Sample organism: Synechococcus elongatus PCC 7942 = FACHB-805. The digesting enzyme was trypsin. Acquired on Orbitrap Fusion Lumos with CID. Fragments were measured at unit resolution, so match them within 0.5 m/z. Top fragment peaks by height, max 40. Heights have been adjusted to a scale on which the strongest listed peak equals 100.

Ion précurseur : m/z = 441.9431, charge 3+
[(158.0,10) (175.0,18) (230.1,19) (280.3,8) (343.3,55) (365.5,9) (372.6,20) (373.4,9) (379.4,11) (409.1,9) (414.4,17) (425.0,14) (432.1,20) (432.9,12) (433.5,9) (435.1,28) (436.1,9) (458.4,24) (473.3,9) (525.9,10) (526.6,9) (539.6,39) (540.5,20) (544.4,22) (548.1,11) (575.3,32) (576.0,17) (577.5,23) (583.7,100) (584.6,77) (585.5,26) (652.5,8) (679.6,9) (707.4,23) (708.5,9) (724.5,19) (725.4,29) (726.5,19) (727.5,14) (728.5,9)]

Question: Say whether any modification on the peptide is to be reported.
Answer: Yes. To report: a TMT 6/10/11-plex tag on the N-terminus and a TMT 6/10/11-plex tag on K1.

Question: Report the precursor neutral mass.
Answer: From (m/z − 1.00728) × 3 we get 1322.807 Da.

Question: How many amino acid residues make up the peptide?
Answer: 8 residues in total.

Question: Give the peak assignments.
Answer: 175.0 -> y1 | 379.4 -> b3^2 | 409.1 -> y3 | 458.4 -> b5^2 | 539.6 -> b6^2 | 575.3 -> b7^2

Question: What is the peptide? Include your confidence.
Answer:
  (+229.16)-K(+229.16)GLSAYAR - 98%

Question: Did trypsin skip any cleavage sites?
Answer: Uncut after K1; total 1.

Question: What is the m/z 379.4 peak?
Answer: Identity of m/z 379.4: b3^2 - the first 3 residues (KGL), charge 2+.

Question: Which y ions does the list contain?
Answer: y1 and y3.